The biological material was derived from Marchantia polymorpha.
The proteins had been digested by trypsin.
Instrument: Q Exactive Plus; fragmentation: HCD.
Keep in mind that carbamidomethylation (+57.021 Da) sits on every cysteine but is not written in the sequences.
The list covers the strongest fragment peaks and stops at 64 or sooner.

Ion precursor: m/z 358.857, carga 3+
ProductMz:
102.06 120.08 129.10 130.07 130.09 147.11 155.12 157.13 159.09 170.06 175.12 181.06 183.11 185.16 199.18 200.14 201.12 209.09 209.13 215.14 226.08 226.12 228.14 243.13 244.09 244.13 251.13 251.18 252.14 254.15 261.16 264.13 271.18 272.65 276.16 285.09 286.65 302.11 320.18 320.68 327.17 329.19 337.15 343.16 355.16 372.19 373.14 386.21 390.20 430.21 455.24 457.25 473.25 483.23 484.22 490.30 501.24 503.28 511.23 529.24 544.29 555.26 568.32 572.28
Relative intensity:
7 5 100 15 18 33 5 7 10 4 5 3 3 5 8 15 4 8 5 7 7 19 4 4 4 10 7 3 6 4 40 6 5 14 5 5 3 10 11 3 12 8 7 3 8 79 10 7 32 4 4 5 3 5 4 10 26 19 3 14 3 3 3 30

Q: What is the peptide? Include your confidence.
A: AKWDAIENK [very strong]

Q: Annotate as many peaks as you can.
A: 129.10 y(1)-H2O, 372.19 y(3)-H2O, 261.16 y(2), 147.11 y(1), 390.20 y(3), 572.28 b(5), 501.24 b(4), 503.28 y(4), 130.09 y(1)-NH3, 200.14 b(2), 159.09 imm W, 244.13 y(2)-NH3, 302.11 int WD, 215.14 int IE-CO, 226.08 int EN-H2O, 251.13 b(4)^2, 102.06 imm E, 252.14 y(4)^2, 483.23 b(4)-H2O, 243.13 int IE, 484.22 b(4)-NH3, 244.09 int EN, 430.21 int KWD, 286.65 b(5)^2, 473.25 a(4), 544.29 a(5), 183.11 b(2)-NH3, 555.26 b(5)-NH3

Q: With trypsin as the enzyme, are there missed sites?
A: Missed cleavage count: 1; located after K2.

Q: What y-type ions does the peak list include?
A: y1, y2, y3 and y4.